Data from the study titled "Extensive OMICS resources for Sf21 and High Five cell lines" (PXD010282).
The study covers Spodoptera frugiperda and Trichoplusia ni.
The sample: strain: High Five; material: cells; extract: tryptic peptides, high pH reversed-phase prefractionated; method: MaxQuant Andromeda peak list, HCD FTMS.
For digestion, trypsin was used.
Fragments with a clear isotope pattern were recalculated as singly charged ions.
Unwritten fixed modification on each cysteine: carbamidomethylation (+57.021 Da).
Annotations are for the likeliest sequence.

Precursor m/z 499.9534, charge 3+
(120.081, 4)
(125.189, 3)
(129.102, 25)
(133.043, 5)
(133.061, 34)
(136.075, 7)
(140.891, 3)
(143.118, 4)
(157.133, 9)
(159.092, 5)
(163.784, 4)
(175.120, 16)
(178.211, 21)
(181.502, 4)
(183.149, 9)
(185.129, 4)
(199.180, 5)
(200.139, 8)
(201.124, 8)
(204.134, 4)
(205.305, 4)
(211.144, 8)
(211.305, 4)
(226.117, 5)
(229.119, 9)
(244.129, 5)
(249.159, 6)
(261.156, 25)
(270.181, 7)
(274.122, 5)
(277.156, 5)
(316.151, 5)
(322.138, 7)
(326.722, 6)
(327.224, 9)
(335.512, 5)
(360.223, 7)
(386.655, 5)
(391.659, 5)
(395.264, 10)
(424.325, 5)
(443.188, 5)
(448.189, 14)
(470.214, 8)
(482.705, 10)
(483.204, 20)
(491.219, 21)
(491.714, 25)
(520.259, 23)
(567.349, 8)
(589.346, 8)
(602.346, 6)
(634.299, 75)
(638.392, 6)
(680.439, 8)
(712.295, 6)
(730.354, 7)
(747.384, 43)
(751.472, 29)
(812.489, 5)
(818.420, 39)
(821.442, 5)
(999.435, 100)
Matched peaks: 204.134 -> y_2 +GK, 261.156 -> y_3 +G, 360.223 -> y_4 +V, 520.259 -> y_5 +C, 634.299 -> y_6 +N, 747.384 -> y_7 +L, 818.420 -> y_8 +A, 229.119 -> b_2 +ID, 567.349 -> b_5 +KPI, 680.439 -> b_6 +L, 751.472 -> b_7 +A, 129.102 -> y_1-H2O, 244.129 -> y_3-NH3, 730.354 -> y_7-NH3, 201.124 -> a_2, 395.264 -> PILA internal, 133.043 -> immonium C(cam)
Call: IDKPILALNCVGGK [99%]
Formula: C66H116N18O19S | Mass error: -0.1 ppm | Share of listed intensity explained: 41% | Organism: Trichoplusia ni | Neutral mass: 1496.838 Da | Stretches of unproven order: I1-D2, K3-I5, G13-K14